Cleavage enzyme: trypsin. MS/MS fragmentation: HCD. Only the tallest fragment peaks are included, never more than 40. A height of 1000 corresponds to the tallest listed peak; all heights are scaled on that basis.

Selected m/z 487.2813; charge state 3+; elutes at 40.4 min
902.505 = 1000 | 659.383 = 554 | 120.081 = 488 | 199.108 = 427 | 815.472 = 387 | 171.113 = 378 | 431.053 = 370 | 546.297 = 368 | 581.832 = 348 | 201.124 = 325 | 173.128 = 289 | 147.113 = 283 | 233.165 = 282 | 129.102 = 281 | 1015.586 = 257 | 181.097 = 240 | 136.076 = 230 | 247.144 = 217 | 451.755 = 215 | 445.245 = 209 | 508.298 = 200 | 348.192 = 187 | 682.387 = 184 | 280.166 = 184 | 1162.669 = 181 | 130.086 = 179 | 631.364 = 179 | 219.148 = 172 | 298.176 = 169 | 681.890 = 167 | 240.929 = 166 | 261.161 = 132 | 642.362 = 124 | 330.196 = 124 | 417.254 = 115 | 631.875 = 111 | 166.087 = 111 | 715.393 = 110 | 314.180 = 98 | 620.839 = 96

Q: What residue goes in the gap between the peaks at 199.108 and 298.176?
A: The gap equals 99.068 and corresponds to valine (V), which has a residue mass of 99.068.

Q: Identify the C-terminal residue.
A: K (lysine).

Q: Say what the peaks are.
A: y1 = 147.113 | y5 = 546.297 | y6 = 659.383 | y6++ = 330.196 | y8 = 815.472 | y9 = 902.505 | y9++ = 451.755 | y10 = 1015.586 | y10++ = 508.298 | y11++ = 581.832 | y12++ = 631.364 | y13++ = 681.890 | b2 = 199.108 | b3 = 298.176 | b4 = 445.245 | y1-H2O = 129.102 | y1-NH3 = 130.086 | y6-NH3 = 642.362 | b2-H2O = 181.097 | b3-H2O = 280.166 | a2 = 171.113 | int. TV-CO = 173.128 | int. TV = 201.124 | int. VF-CO = 219.148 | int. FI-CO = 233.165 | int. VF = 247.144 | int. FI = 261.161 | int. TVF = 348.192 | Imm-F = 120.081 | y13++ isotope = 682.387

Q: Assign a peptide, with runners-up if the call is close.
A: PTVFISGVIARGDK (confidence 0.99)

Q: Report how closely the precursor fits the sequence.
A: The calculated m/z equals 487.2804; accordingly, the error equals +1.8 ppm.

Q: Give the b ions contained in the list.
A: b2, b3 and b4.

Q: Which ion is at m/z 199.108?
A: The ion b2 accounts for m/z 199.108: the first 2 residues (PT), charge 1+.